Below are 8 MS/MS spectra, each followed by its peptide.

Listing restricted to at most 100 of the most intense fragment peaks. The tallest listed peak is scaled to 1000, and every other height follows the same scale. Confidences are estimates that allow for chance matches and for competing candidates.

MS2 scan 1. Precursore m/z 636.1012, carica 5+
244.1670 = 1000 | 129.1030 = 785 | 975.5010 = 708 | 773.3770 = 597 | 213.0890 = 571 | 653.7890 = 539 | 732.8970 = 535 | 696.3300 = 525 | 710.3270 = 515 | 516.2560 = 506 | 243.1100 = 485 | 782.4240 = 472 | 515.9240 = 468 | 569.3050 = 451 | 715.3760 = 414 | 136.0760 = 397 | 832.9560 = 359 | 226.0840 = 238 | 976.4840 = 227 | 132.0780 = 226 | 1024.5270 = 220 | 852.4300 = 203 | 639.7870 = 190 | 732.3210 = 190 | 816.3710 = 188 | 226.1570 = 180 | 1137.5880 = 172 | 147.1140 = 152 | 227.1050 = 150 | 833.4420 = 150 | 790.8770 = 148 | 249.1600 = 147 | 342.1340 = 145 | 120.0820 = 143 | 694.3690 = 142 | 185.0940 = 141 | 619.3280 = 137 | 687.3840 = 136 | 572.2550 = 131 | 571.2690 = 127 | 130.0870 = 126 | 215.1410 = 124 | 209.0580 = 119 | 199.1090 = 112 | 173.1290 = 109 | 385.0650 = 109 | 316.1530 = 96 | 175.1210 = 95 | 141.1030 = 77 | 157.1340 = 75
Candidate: KPEDWDDKEYIPDPEDTKPAGYDDIPK (fairly high, 90%)
Elemental formula: C142H206N32O51; Precursor error: +5.9 ppm
Peaks accounted for: 147.1140 (y1 +K), 244.1670 (y2 +P), 773.3770 (y14++), 515.9240 (y14+++), 226.1570 (b2 +KP), 572.2550 (b9++), 653.7890 (b10++ +Y), 710.3270 (b11++ +I), 816.3710 (b13++ +PD), 129.1030 (y1-H2O), 130.0870 (y1-NH3), 227.1050 (b4-NH3++), 342.1340 (PED internal), 136.0760 (immonium Y), 516.2560 (y14+++ M+1)

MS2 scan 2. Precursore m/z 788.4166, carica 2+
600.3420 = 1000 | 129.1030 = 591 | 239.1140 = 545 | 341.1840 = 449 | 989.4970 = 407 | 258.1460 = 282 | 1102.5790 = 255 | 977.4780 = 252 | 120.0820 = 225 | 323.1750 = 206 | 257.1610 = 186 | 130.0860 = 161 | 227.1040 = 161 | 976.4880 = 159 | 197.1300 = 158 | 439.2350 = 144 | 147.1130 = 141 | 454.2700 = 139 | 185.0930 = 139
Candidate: HTTVYFNLPEVQK (fairly high, 90%)
Elemental formula: C73H110N18O21; Precursor error: +5.9 ppm
Peaks accounted for: 147.1130 (y1 +K), 600.3420 (y5), 239.1140 (b2 +HT), 439.2350 (b4 +TV), 976.4880 (b8), 129.1030 (y1-H2O), 130.0860 (y1-NH3), 257.1610 (y2-H2O), 258.1460 (y2-NH3), 227.1040 (PE internal), 120.0820 (immonium F)

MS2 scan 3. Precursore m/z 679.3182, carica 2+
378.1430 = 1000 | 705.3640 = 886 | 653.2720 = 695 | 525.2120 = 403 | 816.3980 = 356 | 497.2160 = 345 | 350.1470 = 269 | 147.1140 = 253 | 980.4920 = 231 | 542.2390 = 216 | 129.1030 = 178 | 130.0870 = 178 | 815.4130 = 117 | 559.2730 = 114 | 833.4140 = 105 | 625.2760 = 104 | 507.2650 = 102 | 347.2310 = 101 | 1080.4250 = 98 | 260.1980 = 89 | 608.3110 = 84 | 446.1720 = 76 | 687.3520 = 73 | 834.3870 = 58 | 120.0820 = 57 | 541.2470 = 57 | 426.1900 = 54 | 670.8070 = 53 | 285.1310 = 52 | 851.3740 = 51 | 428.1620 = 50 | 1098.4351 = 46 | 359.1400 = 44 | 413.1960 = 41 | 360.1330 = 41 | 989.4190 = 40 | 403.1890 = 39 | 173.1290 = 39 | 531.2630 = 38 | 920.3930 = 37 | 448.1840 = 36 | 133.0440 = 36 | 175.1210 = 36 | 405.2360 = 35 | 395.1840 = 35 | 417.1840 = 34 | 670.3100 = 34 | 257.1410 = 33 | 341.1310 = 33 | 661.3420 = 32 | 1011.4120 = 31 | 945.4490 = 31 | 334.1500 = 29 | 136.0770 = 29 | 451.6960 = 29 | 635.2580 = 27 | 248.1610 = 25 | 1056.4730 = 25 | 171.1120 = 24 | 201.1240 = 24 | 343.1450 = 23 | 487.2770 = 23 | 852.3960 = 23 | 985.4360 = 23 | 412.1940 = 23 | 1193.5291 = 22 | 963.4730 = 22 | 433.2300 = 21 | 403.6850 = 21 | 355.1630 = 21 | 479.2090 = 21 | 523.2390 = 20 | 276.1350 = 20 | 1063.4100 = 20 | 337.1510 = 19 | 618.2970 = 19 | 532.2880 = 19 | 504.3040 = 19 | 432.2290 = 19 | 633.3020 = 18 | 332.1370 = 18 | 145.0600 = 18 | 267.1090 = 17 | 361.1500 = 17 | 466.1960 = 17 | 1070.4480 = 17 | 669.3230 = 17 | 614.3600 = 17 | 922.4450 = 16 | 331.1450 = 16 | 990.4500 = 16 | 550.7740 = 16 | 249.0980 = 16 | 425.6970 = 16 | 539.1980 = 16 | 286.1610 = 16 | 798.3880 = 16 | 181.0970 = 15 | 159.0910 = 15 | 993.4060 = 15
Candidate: (-17.03)-QEHFQPTC(+57.02)SIK (high, 99%)
Elemental formula: C59H88N16O19S; Precursor error: +6.3 ppm
Peaks accounted for: 147.1140 (y1 +K), 260.1980 (y2 +I), 347.2310 (y3 +S), 507.2650 (y4 +C(+57.02)), 608.3110 (y5 +T), 705.3640 (y6 +P), 980.4920 (y8 +FQ), 378.1430 (b3 +(-17.03)-QEH), 525.2120 (b4 +F), 653.2720 (b5 +Q), 851.3740 (b7 +PT), 426.1900 (b7++), 1011.4120 (b8 +C(+57.02)), 1098.4351 (b9 +S), 129.1030 (y1-H2O), 130.0870 (y1-NH3), 687.3520 (y6-H2O), 815.4130 (y7-H2O), 816.3980 (y7-NH3), 963.4730 (y8-NH3), 360.1330 (b3-H2O), 635.2580 (b5-H2O), 417.1840 (b7-H2O++), 1080.4250 (b9-H2O), 350.1470 (a3), 497.2160 (a4), 625.2760 (a5), 1070.4480 (a9), 670.3100 (p-H2O++), 670.8070 (p-NH3++), 173.1290 (SI-CO internal), 201.1240 (SI internal), 249.0980 (EH-H2O internal), 267.1090 (EH internal), 276.1350 (FQ internal), 341.1310 (PTC(+57.02)-H2O internal), 359.1400 (PTC(+57.02) internal), 413.1960 (HFQ internal), 446.1720 (PTC(+57.02)S internal), 542.2390 (EHFQ internal), 120.0820 (immonium F), 133.0440 (immonium C(cam))

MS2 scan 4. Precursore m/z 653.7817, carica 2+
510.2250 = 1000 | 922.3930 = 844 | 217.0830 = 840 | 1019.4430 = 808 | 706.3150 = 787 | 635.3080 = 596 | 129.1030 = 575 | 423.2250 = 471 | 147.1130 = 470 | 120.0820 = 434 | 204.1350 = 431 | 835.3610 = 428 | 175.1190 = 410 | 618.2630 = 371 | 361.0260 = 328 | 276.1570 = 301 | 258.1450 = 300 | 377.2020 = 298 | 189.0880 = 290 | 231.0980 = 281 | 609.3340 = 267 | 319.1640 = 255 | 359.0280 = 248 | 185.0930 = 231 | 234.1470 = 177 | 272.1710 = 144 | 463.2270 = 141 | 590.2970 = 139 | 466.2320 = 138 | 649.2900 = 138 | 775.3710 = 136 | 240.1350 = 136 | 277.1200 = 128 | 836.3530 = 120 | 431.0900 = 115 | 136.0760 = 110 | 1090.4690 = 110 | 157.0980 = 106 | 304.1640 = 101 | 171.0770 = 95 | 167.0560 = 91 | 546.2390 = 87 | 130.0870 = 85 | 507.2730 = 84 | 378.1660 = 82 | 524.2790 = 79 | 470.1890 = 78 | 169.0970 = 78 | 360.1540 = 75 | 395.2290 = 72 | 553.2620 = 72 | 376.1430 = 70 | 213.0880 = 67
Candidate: TDAPSEGGEGSGSR (high, 99%)
Elemental formula: C49H79N17O25; Precursor error: +4.2 ppm
Peaks accounted for: 175.1190 (y1 +R), 463.2270 (y5), 649.2900 (y7 +GE), 706.3150 (y8 +G), 835.3610 (y9 +E), 922.3930 (y10 +S), 1019.4430 (y11 +P), 510.2250 (y11++), 1090.4690 (y12 +A), 217.0830 (b2 +TD), 189.0880 (a2), 157.0980 (PS-CO internal), 169.0970 (AP internal), 185.0930 (PS internal)

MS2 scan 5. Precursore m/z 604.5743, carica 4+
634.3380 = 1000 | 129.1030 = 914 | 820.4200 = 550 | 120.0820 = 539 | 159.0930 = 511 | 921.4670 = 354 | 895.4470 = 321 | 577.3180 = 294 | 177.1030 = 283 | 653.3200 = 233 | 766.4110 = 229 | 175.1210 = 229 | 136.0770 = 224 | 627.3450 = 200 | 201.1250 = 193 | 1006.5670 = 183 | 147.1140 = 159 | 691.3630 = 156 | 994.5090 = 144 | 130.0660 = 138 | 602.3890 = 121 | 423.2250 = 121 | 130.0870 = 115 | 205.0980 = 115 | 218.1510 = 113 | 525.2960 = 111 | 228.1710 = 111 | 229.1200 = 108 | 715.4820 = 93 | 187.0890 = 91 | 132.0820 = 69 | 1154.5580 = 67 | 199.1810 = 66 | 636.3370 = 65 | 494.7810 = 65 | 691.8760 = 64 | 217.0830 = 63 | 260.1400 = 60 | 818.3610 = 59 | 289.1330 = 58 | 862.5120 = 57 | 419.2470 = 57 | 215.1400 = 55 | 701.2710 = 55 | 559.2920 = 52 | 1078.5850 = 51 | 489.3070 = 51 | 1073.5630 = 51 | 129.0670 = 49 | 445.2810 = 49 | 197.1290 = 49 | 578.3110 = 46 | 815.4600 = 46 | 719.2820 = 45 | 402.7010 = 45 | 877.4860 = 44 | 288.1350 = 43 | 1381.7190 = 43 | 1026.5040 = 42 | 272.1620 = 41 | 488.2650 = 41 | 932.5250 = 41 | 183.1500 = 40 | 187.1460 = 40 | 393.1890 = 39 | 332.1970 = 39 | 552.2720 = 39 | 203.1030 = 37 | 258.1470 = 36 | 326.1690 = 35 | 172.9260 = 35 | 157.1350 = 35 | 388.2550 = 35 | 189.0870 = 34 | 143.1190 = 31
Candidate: VKPGHTIATSGFGAGLTWGSAIMR (fairly high, 90%)
Elemental formula: C108H171N31O30S; Precursor error: +6.3 ppm; Protein: Beta-ketoacyl-[acyl-carrier-protein] synthase III, chloroplastic (At1g62640, P49243); Species: Arabidopsis thaliana
Peaks accounted for: 175.1210 (y1 +R), 419.2470 (y3 +IM), 577.3180 (y5 +SA), 634.3380 (y6 +G), 820.4200 (y7 +W), 921.4670 (y8 +T), 228.1710 (b2 +VK), 525.2960 (b11++), 627.3450 (b13++ +FG), 1381.7190 (b15 +AG), 691.3630 (b15++), 289.1330 (y2-NH3), 1073.5630 (y10-H2O), 488.2650 (b10-NH3++), 129.0670 (GA internal), 177.1030 (GF-CO internal), 187.1460 (TI-CO internal), 189.0870 (TS internal), 197.1290 (TI-H2O internal), 205.0980 (GF internal), 215.1400 (TI internal), 260.1400 (TW-CO internal), 272.1620 (GLT internal), 288.1350 (TW internal), 393.1890 (PGHT internal), 120.0820 (immonium F), 159.0930 (immonium W)

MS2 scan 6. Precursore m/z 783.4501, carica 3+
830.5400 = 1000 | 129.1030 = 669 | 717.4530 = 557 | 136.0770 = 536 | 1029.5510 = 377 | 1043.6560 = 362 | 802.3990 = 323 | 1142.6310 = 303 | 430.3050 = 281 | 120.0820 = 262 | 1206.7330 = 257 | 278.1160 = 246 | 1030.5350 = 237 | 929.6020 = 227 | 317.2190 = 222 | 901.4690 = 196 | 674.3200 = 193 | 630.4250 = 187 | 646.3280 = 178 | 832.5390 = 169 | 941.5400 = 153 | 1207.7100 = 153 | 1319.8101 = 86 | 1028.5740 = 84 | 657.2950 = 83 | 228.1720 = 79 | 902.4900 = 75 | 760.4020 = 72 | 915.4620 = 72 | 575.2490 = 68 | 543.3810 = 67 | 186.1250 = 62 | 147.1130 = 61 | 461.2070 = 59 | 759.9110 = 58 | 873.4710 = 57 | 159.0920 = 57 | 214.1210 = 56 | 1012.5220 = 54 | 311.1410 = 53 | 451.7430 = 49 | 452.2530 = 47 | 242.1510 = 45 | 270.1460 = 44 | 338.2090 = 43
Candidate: KVPSFENVQIYNVISSILGLK (high, 99%)
Elemental formula: C109H178N26O31; Precursor error: +5.7 ppm
Peaks accounted for: 147.1130 (y1 +K), 317.2190 (y3 +GL), 430.3050 (y4 +L), 543.3810 (y5 +I), 630.4250 (y6 +S), 717.4530 (y7 +S), 830.5400 (y8 +I), 929.6020 (y9 +V), 1043.6560 (y10 +N), 1206.7330 (y11 +Y), 1319.8101 (y12 +I), 228.1720 (b2 +KV), 802.3990 (b7), 901.4690 (b8 +V), 1029.5510 (b9 +Q), 1142.6310 (b10 +I), 759.9110 (b13++ +YNV), 129.1030 (y1-H2O), 1012.5220 (b9-NH3), 186.1250 (NV-CO internal), 214.1210 (NV internal), 242.1510 (QI internal), 278.1160 (YN internal), 461.2070 (PSFE internal), 575.2490 (PSFEN internal), 674.3200 (PSFENV internal), 120.0820 (immonium F), 136.0770 (immonium Y)

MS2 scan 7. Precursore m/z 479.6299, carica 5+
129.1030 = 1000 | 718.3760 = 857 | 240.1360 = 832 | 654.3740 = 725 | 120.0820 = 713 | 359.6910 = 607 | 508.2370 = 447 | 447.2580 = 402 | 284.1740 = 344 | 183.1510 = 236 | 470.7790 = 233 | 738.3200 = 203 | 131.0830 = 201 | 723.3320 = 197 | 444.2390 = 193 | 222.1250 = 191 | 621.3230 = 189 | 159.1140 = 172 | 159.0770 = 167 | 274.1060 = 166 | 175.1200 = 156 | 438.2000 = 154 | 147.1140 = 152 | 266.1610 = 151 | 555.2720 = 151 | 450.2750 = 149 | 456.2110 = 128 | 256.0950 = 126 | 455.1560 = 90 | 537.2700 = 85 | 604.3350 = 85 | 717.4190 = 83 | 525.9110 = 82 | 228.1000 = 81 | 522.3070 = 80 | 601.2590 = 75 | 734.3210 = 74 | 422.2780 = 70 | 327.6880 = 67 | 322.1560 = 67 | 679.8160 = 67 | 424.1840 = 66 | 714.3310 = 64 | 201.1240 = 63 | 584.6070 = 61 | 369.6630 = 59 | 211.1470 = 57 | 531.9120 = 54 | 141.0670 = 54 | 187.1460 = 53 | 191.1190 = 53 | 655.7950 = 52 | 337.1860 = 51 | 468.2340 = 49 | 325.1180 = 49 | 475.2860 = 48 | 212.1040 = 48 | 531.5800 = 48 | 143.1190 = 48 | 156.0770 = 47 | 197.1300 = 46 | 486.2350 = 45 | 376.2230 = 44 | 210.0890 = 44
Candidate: DGTISVASAFSGHQQAVHDSDHK (fairly high, 90%)
Elemental formula: C100H152N32O37; Precursor error: +5.6 ppm; Protein: Guanosine deaminase (GSDA, Q94BU8); Species: Arabidopsis thaliana
Peaks accounted for: 147.1140 (y1 +K), 284.1740 (y2 +H), 486.2350 (y4 +SD), 601.2590 (y5 +D), 738.3200 (y6 +H), 369.6630 (y6++), 723.3320 (y13++), 531.5800 (y14+++ +F), 274.1060 (b3 +DGT), 679.8160 (b14++), 129.1030 (y1-H2O), 266.1610 (y2-H2O), 714.3310 (y13-H2O++), 256.0950 (b3-H2O), 456.2110 (b5-H2O), 555.2720 (b6-H2O), 455.1560 (HDSD internal), 120.0820 (immonium F), 531.9120 (y14+++ M+1)

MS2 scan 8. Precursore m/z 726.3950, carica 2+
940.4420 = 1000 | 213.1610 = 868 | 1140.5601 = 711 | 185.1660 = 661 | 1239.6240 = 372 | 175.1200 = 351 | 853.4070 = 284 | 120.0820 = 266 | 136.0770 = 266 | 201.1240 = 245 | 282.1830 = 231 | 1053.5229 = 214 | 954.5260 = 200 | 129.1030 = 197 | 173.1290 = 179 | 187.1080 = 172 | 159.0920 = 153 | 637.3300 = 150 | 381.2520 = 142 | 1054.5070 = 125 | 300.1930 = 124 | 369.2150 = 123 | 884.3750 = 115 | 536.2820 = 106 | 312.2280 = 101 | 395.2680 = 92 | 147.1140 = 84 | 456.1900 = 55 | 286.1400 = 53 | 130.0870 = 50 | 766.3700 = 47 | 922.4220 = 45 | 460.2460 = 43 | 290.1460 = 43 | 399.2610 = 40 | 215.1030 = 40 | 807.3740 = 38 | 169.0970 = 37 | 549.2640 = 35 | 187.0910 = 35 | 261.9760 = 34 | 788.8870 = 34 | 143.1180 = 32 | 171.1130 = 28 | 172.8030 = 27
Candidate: VLVSISSETFVDR (high, 99%)
Elemental formula: C64H106N16O22; Precursor error: +6.0 ppm
Peaks accounted for: 175.1200 (y1 +R), 290.1460 (y2 +D), 536.2820 (y4 +FV), 637.3300 (y5 +T), 766.3700 (y6 +E), 853.4070 (y7 +S), 940.4420 (y8 +S), 1053.5229 (y9 +I), 1140.5601 (y10 +S), 1239.6240 (y11 +V), 213.1610 (b2 +VL), 312.2280 (b3 +V), 399.2610 (b4 +S), 922.4220 (y8-H2O), 381.2520 (b4-H2O), 185.1660 (a2), 169.0970 (VS-H2O internal), 173.1290 (SI-CO internal), 187.1080 (VS internal), 201.1240 (SI internal), 215.1030 (VD internal), 282.1830 (LVS-H2O internal), 300.1930 (LVS internal), 120.0820 (immonium F)

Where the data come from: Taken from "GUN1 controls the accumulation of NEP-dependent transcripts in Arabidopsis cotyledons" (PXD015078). The sample is from Arabidopsis thaliana. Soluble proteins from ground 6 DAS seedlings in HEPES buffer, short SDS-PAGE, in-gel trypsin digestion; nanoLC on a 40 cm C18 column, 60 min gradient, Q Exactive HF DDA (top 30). Protease for the digest: trypsin.